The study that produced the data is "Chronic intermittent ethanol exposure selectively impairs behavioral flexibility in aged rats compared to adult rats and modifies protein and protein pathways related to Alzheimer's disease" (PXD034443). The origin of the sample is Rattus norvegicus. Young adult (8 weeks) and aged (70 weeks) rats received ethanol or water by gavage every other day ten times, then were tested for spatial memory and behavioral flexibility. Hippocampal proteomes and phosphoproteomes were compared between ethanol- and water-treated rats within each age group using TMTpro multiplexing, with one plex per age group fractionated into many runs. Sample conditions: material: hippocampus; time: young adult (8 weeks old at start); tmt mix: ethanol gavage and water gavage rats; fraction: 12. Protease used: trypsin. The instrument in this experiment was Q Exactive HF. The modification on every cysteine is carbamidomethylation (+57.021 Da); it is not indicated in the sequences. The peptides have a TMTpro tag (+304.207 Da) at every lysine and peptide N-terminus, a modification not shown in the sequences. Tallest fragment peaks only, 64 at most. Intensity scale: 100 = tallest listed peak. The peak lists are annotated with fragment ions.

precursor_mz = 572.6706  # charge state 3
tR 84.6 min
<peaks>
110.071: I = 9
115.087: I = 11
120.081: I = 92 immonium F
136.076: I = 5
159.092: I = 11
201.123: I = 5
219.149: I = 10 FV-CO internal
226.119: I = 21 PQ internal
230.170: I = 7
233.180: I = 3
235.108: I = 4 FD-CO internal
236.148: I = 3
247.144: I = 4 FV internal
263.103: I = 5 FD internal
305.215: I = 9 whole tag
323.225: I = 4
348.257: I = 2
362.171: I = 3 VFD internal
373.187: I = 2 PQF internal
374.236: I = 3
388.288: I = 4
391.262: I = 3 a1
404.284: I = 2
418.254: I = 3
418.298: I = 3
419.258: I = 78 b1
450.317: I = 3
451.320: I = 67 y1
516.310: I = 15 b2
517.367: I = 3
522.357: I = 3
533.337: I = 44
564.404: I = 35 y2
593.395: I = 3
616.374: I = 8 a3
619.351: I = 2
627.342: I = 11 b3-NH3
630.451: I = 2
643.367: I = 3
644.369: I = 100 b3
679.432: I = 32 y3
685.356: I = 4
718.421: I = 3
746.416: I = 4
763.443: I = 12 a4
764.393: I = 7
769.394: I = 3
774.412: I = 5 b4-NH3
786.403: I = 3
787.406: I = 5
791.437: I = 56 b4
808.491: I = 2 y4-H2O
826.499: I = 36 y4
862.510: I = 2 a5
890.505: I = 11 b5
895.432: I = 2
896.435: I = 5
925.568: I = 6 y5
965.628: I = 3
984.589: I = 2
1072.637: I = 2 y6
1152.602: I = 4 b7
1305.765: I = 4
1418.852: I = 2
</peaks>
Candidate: NPQFVFDIK
Match confidence: very high
Molecular formula: C69[13C]14H128N14[15N]4O20; Monoisotopic mass: 1714.9903 Da; Mass error: -0.2 ppm; Explained intensity: 77%; Backbone bonds with an ion: 8 of 8; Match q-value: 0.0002; Measured neutral mass: 1714.990 Da; Residues whose order the peaks leave open: none